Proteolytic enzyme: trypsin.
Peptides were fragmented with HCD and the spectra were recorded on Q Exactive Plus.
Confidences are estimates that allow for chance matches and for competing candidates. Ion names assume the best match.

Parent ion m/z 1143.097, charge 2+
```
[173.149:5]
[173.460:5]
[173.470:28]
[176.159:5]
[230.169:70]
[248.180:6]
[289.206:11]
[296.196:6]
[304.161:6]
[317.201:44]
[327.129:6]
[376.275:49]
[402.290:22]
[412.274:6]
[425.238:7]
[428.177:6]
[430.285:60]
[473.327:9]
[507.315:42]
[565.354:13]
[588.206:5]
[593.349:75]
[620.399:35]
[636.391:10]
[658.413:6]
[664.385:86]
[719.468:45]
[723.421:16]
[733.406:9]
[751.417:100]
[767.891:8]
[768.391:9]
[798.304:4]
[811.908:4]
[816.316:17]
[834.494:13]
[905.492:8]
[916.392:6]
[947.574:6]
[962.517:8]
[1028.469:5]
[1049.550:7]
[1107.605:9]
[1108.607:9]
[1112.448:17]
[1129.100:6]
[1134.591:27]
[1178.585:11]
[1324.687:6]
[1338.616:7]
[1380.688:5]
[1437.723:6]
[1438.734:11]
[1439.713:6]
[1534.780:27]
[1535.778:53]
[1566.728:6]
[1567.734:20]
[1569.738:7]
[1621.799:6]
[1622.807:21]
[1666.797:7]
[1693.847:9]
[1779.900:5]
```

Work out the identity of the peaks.
376.275: y1 +K[TMT6plex], 507.315: y2 +M, 620.399: y3 +L, 719.468: y4 +V, 834.494: y5 +D, 947.574: y6 +L, 1107.605: y7 +C[Carbamidomethyl], 1437.723: y11, 1534.780: y12 +P, 767.891: y12^2, 1621.799: y13 +S, 317.201: b1 +[TMT6plex]-S, 430.285: b2 +I, 593.349: b3 +Y, 664.385: b4 +A, 751.417: b5 +S, 905.492: b7 +PG, 962.517: b8 +G, 1049.550: b9 +S, 1178.585: b10 +E, 1338.616: b11 +C[Carbamidomethyl], 1566.728: b13 +LD, 412.274: b2-H2O, 733.406: b5-H2O, 289.206: a1, 402.290: a2, 565.354: a3, 636.391: a4, 723.421: a5, 1134.591: parent-NH3^2, 428.177: PGGSE internal, 588.206: PGGSEC[Carbamidomethyl] internal, 230.169: cleaved tag, 768.391: y12^2 M+1, 1108.607: y7 M+1, 1438.734: y11 M+1

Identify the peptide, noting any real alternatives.
1) [TMT6plex]-SIYASPGGSEC[Carbamidomethyl]LDVLMK[TMT6plex] (0.99)

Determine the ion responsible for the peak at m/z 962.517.
At m/z 962.517: b8, corresponding to the first 8 residues (SIYASPGG), charge 1+.

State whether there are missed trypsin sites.
No.

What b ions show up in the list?
b1, b2, b3, b4, b5, b7, b8, b9, b10, b11 and b13.

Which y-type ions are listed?
y1, y2, y3, y4, y5, y6, y7, y11, y12 and y13.